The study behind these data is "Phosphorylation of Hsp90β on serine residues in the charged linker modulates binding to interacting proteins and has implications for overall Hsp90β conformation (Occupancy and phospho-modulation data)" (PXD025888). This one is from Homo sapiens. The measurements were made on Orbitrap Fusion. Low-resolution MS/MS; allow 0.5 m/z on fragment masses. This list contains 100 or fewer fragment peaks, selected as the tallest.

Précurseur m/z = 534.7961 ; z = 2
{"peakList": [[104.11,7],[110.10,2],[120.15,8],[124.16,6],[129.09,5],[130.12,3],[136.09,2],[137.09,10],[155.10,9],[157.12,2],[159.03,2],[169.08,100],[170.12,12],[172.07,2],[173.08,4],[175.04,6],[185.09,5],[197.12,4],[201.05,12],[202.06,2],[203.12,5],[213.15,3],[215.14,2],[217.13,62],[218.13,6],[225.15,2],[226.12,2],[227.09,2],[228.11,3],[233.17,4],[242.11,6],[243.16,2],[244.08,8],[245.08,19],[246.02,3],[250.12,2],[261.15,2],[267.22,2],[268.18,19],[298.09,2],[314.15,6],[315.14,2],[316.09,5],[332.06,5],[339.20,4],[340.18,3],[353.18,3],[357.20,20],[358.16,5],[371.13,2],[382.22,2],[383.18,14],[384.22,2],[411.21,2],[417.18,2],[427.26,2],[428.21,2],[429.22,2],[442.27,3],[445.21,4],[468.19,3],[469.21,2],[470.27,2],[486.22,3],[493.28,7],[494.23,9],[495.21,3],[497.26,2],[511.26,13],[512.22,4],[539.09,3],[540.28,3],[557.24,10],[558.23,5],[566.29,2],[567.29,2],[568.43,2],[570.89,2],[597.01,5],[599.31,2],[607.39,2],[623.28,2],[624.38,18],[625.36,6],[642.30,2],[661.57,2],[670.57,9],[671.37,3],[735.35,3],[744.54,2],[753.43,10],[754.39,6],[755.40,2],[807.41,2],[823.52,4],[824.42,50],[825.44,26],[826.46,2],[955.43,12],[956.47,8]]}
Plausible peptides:
1) LMAEIQDLK(+8): 99%
Monoisotopic mass: 1067.5776 Da
Intensity explained: 48%
Protein: THO complex subunit 5 (THOC5, Q13769)
Observed mass: 1067.578 Da
Fragment annotation: 104.11 Imm-M, 137.09 y1-H2O, 155.10 y1, 217.13 a2, 245.08 b2, 268.18 y2, 298.09 b3-H2O, 316.09 b3, 383.18 y3, 384.22 y3 isotope, 417.18 a4, 445.21 b4, 493.28 y4-H2O, 494.23 y4-NH3, 495.21 y4-NH3 isotope, 511.26 y4, 512.22 y4 isotope, 540.28 b5-H2O, 624.38 y5, 625.36 y5 isotope, 735.35 y6-H2O, 753.43 y6, 754.39 y6 isotope, 807.41 y7-NH3, 824.42 y7, 825.44 y7 isotope, 955.43 y8, 956.47 y8 isotope